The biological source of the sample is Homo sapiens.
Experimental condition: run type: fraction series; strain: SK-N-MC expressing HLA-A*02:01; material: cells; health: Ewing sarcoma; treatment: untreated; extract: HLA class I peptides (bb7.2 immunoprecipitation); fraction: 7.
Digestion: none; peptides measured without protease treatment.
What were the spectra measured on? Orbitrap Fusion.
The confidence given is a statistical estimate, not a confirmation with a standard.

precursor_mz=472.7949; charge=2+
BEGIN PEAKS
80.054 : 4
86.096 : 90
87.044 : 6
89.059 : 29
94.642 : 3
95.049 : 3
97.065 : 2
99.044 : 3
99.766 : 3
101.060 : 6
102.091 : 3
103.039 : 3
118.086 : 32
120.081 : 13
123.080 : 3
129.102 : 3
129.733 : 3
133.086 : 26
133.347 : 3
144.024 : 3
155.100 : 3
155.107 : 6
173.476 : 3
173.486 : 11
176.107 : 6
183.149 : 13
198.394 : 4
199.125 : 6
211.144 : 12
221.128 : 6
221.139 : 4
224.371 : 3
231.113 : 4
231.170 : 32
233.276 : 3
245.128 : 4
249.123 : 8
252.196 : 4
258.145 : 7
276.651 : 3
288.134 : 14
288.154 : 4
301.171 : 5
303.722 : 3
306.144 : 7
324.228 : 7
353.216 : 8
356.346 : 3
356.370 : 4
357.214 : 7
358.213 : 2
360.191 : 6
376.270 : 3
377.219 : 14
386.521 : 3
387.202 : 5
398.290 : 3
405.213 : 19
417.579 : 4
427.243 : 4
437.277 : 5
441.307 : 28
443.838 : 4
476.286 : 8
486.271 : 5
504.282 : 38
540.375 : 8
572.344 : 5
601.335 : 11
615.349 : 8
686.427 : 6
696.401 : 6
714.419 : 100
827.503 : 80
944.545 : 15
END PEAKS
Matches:
* FTGVVPILV (0.99)
Formula: C47H77N9O11 | Theoretical neutral mass: 943.5743 Da | Precursor error: +1.0 ppm | Cleavages seen: 7 of 8 | Source protein: Green fluorescent protein (GFP, P42212) | Residues whose order the peaks leave open: F1-T2
Peak identities:
118.086,y1 +V
231.170,y2 +L
441.307,y4 +PI
540.375,y5 +V
249.123,b2 +FT
306.144,b3 +G
405.213,b4 +V
504.282,b5 +V
601.335,b6 +P
714.419,b7 +I
827.503,b8 +L
231.113,b2-H2O
288.134,b3-H2O
387.202,b4-H2O
486.271,b5-H2O
696.401,b7-H2O
221.128,a2
377.219,a4
476.286,a5
686.427,a7
183.149,internal PI-CO
211.144,internal PI
258.145,internal TGV
324.228,internal PIL
353.216,internal GVVP
357.214,internal TGVV
86.096,L/I immonium
120.081,F immonium